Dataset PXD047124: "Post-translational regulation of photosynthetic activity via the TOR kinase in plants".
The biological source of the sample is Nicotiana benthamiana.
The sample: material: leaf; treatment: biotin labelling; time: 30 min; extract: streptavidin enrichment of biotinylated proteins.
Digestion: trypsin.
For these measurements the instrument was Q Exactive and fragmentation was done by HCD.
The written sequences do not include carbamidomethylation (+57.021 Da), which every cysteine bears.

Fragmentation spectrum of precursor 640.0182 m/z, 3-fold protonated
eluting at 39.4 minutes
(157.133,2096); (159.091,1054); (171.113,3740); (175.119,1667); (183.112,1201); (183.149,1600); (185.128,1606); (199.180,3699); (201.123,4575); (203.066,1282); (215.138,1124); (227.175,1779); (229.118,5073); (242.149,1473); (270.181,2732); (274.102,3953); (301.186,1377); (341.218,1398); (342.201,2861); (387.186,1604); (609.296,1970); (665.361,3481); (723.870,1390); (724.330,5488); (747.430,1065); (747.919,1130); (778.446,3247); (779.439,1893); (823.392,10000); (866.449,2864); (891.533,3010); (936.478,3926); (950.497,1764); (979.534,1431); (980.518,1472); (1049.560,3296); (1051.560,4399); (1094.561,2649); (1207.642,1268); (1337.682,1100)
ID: GLVAIQELDLSNNHLGPK
How sure: confident
Modifications: none; Formula: C84H140N24O27; Precursor mass error: +0.4 ppm; Cleavages seen: 8 of 17; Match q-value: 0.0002
Fragment ions: y3 +GPK 301.186 | y8 866.449 | y9 +L 979.534 | y10 +D 1094.561 | y11 +L 1207.642 | b2 +GL 171.113 | b3 +V 270.181 | b4 +A 341.218 | y13-H2O++ 723.870 | int LDL 342.201